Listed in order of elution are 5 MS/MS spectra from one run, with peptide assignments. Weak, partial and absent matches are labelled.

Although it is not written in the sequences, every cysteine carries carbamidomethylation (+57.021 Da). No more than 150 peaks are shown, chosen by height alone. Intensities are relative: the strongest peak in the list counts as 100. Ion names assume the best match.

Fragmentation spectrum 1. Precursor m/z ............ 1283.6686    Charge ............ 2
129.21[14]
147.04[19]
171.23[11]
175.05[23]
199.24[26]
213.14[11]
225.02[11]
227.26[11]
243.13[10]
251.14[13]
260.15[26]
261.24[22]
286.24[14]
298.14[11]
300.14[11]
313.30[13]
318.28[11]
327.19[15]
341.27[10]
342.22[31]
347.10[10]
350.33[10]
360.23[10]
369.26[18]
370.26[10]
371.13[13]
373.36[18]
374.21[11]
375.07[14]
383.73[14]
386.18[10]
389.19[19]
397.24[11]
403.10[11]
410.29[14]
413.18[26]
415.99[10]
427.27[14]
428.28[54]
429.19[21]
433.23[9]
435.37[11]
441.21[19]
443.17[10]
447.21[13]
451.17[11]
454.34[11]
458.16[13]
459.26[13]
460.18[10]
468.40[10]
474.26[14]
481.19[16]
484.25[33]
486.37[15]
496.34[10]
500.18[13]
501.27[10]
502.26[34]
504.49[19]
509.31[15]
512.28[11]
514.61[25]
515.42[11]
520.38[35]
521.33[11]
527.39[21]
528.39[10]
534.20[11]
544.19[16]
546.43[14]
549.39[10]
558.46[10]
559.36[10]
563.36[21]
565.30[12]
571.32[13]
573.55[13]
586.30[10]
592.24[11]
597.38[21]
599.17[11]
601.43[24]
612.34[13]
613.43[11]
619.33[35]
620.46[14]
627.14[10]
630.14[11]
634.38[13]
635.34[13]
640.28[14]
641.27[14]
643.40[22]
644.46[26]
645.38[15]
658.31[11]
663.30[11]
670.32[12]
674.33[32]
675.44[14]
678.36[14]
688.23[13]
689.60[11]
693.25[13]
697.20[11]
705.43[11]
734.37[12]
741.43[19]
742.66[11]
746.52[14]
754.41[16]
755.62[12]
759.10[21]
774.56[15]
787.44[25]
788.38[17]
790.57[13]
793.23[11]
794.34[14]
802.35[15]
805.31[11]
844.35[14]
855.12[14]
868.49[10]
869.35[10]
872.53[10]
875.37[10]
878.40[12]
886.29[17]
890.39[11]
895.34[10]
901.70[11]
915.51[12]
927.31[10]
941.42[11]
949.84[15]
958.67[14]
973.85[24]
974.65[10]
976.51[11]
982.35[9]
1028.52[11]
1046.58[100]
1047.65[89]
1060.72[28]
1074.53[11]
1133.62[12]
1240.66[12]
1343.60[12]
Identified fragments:
ion	m/z
y1 +K	147.04
y2 +L	260.15
y3 +L	373.36
y4 +F	520.38
y5 +V	619.33
y6 +D	734.37
y8 +GS	878.40
y10 +PA	1046.58
b2 +VV	199.24
b3 +S	286.24
b6 +CPD	658.31
b7 +E	787.44
b8 +V	886.29
y4-H2O	502.26
y5-H2O	601.43
b4-H2O	428.28
b6-H2O	640.28
b8-H2O	868.49
a2	171.23
b4-H2O M+1	429.19
y4 M+1	521.33
y5 M+1	620.46
Top hit: VVSCPDEVAQHLAIPAGSDVFLLK at M+1, 0.55 / VVSCPDEVAQ[+0.9840]HLAIPAGSDVFLLK, 0.30
Deamidation and a 13C precursor both add about 1 Da.

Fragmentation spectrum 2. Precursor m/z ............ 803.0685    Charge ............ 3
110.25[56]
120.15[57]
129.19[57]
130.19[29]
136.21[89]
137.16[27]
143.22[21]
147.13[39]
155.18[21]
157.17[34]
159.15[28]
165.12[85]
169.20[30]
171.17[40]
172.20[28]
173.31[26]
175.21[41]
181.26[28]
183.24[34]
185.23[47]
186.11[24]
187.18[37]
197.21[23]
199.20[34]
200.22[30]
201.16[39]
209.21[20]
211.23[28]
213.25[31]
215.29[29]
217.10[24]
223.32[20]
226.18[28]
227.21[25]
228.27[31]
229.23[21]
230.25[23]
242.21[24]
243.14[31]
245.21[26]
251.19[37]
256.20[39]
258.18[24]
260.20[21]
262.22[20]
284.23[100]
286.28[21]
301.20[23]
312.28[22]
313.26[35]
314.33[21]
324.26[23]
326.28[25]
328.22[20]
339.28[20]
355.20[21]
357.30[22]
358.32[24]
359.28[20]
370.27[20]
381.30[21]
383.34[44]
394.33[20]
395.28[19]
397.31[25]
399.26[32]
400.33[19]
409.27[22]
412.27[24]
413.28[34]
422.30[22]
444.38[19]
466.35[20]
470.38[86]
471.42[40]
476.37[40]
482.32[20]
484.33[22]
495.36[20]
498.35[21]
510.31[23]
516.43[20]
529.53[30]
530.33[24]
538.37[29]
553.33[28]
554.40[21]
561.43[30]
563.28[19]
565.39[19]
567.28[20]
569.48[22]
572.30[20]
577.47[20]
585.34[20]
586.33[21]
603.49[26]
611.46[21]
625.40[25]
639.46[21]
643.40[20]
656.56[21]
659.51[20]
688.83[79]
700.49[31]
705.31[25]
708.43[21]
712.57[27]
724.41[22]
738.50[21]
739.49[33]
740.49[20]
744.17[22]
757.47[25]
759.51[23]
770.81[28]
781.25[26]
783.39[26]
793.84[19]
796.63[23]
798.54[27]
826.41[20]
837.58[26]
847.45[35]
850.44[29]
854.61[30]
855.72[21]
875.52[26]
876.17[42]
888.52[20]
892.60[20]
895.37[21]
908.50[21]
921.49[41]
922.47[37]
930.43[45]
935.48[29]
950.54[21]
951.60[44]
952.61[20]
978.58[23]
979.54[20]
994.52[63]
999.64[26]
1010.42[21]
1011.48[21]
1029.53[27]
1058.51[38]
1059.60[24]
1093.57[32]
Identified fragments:
ion	m/z
y1 +R	175.21
y7	850.44
y8 +A	921.49
y9 +H	1058.51
y17 2+	999.64
b2 +AE	201.16
b4 +AH	409.27
b5 +E	538.37
b17 2+	951.60
y1-H2O	157.17
y10 2+ or y15 3+	586.33
b8 or b16 2+	895.37
H immonium	110.25
y9 M+1	1059.60
Top hit: AEAHEIDELNILHATMLAMQR at M+1, 0.98
Calculated mass: 2405.1831 Da

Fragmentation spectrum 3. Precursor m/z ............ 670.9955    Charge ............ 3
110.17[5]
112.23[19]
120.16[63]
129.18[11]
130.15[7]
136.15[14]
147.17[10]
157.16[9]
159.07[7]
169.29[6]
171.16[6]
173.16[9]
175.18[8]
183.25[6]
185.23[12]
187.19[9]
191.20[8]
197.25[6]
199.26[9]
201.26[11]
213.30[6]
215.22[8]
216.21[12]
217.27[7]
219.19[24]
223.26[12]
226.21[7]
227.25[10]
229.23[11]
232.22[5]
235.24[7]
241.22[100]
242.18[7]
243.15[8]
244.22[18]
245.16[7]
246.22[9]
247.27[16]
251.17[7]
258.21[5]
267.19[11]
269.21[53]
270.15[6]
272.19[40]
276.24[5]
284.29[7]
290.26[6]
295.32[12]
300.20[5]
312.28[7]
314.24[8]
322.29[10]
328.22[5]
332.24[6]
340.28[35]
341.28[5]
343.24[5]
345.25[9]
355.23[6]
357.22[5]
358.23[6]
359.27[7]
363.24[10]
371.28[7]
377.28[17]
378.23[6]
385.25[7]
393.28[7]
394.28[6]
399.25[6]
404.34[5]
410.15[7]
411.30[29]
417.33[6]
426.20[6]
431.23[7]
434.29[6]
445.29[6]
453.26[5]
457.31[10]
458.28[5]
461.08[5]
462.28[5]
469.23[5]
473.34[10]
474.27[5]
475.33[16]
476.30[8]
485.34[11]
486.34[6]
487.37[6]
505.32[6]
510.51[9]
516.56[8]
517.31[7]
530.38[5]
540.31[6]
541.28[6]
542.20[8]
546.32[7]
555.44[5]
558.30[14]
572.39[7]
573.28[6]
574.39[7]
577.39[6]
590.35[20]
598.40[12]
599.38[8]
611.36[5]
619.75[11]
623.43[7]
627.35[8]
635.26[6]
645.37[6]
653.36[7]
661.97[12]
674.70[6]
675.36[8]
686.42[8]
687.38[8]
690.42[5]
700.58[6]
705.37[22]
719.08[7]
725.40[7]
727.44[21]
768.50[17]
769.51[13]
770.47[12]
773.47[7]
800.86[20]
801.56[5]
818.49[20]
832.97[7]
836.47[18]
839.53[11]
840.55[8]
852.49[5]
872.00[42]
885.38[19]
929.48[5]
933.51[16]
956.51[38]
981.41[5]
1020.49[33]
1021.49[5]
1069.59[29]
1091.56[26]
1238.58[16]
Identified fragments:
ion	m/z
y1 +K	147.17
y3 +TR	404.34
y4 +A	475.33
y5 +D	590.35
y6 +D	705.37
y7 +L	818.49
y8 +D	933.51
y9 +S	1020.49
y10 +A	1091.56
y10 2+	546.32
y11 +F	1238.58
y13 2+ +SQ	727.44
y14 2+ +F	800.86
y15 2+ +A	836.47
y16 2+ +A	872.00
b2 +[+26.0157]-EL	269.21
b3 +A	340.28
b4 +A	411.30
b5 +F	558.30
b6 +S	645.37
b7 +Q	773.47
y1-H2O	129.18
y4-H2O	457.31
y5-H2O	572.39
b2-H2O	251.17
b3-H2O	322.29
b4-H2O	393.28
b6-H2O	627.35
a2	241.22
F immonium	120.16
y9 M+1	1021.49
Top hit: [+26.0157]-ELAAFSQFASDLDDATRK, 0.85
Calculated mass: 2009.9694 Da | Precursor error: -2.4 ppm

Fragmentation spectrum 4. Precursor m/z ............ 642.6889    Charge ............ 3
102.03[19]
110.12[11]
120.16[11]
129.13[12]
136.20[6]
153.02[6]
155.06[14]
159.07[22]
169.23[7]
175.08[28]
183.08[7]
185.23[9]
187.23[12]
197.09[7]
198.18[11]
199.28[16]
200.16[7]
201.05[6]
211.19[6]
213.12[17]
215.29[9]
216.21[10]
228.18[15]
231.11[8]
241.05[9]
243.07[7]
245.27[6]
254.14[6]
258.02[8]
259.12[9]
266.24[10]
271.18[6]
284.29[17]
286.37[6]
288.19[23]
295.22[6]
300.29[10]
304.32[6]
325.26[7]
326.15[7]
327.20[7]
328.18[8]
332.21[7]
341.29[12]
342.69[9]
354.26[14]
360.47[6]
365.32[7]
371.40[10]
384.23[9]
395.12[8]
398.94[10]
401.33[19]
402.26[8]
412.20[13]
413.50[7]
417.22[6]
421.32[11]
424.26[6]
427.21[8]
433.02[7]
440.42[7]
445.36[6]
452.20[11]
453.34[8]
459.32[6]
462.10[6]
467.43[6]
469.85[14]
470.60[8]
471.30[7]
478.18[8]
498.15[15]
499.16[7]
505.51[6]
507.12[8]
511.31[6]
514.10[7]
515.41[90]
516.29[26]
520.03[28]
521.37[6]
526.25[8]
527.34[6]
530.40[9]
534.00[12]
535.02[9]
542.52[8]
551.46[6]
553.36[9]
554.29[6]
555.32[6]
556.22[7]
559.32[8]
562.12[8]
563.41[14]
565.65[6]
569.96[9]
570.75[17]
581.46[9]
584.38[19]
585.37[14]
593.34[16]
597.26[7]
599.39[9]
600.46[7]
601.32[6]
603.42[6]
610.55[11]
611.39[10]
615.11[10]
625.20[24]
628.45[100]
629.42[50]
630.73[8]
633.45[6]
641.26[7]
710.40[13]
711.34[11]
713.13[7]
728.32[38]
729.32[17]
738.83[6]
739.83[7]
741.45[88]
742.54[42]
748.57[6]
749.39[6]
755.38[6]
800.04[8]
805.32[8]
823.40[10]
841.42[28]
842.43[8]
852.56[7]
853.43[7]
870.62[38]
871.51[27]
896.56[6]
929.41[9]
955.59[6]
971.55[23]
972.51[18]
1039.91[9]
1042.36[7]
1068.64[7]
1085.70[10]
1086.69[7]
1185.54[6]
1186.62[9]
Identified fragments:
ion	m/z
y1 +R	175.08
y2 +L	288.19
y3 +L	401.33
y4 +N	515.41
y5 +L	628.45
y6 +L	741.45
y6 2+	371.40
y7 +E	870.62
y8 +T	971.55
y9 +N	1085.70
b5 2+	300.29
b6 +E	728.32
b7 +L	841.42
b7 2+	421.32
b8 +N	955.59
b10 +TE	1185.54
b10 2+	593.34
y2-NH3	271.18
y3-NH3	384.23
y7-H2O	852.56
b4-H2O	452.20
b7-H2O	823.40
b10-H2O 2+	584.38
y4 M+1	516.29
y5 M+1	629.42
b6 M+1	729.32
y6 M+1	742.54
b7 M+1	842.43
y7 M+1	871.51
y8 M+1	972.51
y9 M+1	1086.69
Top hit: [+26.0157]-EKSVEELNTELLNLLR, 0.80

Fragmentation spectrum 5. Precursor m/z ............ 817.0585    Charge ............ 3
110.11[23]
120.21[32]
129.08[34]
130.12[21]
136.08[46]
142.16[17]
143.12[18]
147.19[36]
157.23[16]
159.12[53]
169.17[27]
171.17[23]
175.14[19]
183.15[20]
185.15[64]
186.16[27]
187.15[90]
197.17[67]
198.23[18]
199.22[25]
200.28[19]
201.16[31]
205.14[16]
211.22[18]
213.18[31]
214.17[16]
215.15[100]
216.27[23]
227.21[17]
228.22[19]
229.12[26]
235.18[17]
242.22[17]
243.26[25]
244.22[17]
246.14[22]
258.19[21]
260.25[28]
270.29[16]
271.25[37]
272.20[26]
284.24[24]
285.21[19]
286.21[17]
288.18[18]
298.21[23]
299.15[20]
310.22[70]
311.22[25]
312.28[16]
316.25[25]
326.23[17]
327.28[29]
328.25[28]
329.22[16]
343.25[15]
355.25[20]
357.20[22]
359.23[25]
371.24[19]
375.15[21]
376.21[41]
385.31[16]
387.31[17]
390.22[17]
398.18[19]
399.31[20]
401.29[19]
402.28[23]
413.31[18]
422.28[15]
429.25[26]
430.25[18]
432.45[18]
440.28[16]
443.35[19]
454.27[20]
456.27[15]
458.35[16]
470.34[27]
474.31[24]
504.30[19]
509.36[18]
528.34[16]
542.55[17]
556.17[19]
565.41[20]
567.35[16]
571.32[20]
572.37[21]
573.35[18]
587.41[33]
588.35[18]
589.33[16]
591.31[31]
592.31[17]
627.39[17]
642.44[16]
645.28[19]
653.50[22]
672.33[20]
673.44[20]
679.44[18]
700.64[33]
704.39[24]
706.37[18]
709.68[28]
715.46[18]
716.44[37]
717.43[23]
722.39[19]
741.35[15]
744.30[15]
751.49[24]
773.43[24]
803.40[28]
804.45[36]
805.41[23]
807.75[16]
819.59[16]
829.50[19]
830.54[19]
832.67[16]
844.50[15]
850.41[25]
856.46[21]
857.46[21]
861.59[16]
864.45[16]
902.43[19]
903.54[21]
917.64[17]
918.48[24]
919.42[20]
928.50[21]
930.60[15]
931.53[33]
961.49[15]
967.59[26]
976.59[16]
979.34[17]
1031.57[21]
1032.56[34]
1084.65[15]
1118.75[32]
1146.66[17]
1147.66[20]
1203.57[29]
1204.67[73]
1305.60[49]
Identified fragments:
ion	m/z
y1 +K	147.19
y7	804.45
y9 +ID	1032.56
y11 +IC	1305.60
y11 2+	653.50
b2 +IN	228.22
b8	902.43
b16 2+	931.53
y1-H2O	129.08
b12-H2O 2+	700.64
b9 or b18 2+	1031.57
Y immonium	136.08
y7 M+1	805.41
Top hit: INGDEPYIEIICIDSEAEIQK, 0.90
Calculated mass: 2448.1730 Da | Precursor error: -7.9 ppm

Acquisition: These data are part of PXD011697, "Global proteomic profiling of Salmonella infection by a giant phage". Sample origin: Salmonella phage SPN3US. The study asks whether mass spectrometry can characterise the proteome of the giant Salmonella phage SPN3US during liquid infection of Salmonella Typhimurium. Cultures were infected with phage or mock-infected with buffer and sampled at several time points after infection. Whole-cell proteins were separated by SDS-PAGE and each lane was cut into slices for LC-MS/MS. Experimental condition: material: cells; medium: M9CA medium with glucose. Peptides were generated by digestion with trypsin. Spectra were acquired on Orbitrap Fusion Lumos. Fragments were measured at unit resolution, so match them within 0.5 m/z.